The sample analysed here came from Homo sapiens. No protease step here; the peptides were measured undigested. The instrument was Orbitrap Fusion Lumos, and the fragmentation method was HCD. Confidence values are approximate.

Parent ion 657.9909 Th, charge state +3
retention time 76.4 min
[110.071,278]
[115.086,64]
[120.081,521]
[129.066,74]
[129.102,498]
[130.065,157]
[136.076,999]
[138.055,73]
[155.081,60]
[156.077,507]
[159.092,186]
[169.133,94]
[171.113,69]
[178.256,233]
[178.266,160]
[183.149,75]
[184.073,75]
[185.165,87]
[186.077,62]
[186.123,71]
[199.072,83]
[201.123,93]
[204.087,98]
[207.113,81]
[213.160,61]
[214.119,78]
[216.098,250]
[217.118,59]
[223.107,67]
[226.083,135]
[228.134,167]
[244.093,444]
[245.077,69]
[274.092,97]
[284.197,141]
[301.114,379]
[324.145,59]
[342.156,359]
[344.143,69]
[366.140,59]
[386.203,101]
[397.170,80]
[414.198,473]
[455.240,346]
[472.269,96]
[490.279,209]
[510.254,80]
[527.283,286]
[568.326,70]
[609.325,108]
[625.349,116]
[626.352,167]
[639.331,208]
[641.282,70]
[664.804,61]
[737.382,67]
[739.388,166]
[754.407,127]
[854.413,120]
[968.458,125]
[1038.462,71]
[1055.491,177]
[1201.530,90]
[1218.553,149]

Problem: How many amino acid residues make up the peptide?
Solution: It has 17 residues.

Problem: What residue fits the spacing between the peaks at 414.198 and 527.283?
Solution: The peaks are 113.085 apart, matching leucine or isoleucine (L/I) with residue mass 113.084.

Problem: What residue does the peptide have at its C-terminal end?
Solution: The residue is histidine (H).

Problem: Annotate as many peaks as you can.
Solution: 136.076 (imm(Y)) | 156.077 (y1) | 414.198 (b4) | 244.093 (b2) | 301.114 (b3) | 342.156 (y2) | 455.240 (y3) | 527.283 (b5) | 110.071 (imm(H)) | 216.098 (a2) | 159.092 (imm(W)) | 1055.491 (y9) | 626.352 (b6) | 228.134 (int(VQ)) | 739.388 (y6) | 1218.553 (y10) | 284.197 (int(GLI)) | 226.083 (b2-H2O) | 754.407 (b7) | 968.458 (y8) | 854.413 (y7) | 625.349 (y5) | 609.325 (b6-NH3) | 386.203 (a4) | 1201.530 (y10-NH3) | 185.165 (int(IV-CO)) | 397.170 (b4-NH3) | 510.254 (b5-NH3) | 1038.462 (y9-NH3) | 568.326 (y4) | 171.113 (int(GL)) | 737.382 (b7-NH3) | 664.804 (y11-H2O^2) | 213.160 (int(IV)) | 324.145 (y2-H2O)

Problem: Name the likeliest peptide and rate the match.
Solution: NEGLIVQYSNDNGILWH
Confidence: 99%